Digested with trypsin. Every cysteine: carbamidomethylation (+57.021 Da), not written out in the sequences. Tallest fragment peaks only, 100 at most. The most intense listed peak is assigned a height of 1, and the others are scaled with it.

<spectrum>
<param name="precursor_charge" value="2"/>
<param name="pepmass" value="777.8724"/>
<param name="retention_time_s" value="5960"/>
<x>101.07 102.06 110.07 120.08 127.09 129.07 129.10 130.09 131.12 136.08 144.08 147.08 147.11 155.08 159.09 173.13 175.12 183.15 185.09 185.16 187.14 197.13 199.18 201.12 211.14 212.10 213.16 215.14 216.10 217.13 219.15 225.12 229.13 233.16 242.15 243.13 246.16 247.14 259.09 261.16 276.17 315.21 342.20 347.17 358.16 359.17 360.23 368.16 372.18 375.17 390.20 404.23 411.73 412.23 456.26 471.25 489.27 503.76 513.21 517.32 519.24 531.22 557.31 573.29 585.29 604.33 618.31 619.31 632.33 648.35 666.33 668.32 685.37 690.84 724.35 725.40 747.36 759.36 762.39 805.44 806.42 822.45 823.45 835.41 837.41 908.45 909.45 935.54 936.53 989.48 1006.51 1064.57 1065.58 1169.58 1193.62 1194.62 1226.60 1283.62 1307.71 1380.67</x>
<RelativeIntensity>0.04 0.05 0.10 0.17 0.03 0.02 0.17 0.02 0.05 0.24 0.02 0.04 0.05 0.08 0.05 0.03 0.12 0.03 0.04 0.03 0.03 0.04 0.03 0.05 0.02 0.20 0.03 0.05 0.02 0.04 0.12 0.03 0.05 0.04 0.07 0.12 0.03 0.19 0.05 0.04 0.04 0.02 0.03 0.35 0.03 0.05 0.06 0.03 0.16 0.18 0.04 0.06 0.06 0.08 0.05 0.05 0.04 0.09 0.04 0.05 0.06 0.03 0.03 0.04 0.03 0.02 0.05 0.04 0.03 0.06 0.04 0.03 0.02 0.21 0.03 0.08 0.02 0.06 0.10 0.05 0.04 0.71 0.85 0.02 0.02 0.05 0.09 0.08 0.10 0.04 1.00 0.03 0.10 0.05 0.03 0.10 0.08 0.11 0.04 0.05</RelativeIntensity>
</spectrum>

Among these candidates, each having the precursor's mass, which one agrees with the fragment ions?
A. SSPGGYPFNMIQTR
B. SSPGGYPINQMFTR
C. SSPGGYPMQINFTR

A, namely SSPGGYPFNMIQTR.

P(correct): 99%
Peak labels: 101.07: immonium Q | 120.08: immonium F | 136.08: immonium Y | 147.08: a2 | 175.12: y1 | 212.10: PGG internal | 276.17: y2 | 359.17: PFN internal | 368.16: b5-H2O | 375.17: PGGY internal | 404.23: y3 | 503.76: y8++ | 517.32: y4 | 531.22: b6-H2O | 585.29: y9++ | 648.35: y5 | 690.84: y12++ | 762.39: y6 | 909.45: y7 | 989.48: y8-NH3 | 1006.51: y8 | 1169.58: y9 | 1226.60: y10 | 1283.62: y11 | 1380.67: y12
Apparently also in the isolation window: VFLEELPPATPSPR (2+, m/z 776.92): 247.14: b2 | 360.23: b3 | 456.26: y4 | 489.27: b4 | 618.31: b5 | 725.40: y7 | 822.45: y8 | 935.54: y9 | 1064.57: y10 | 1193.62: y11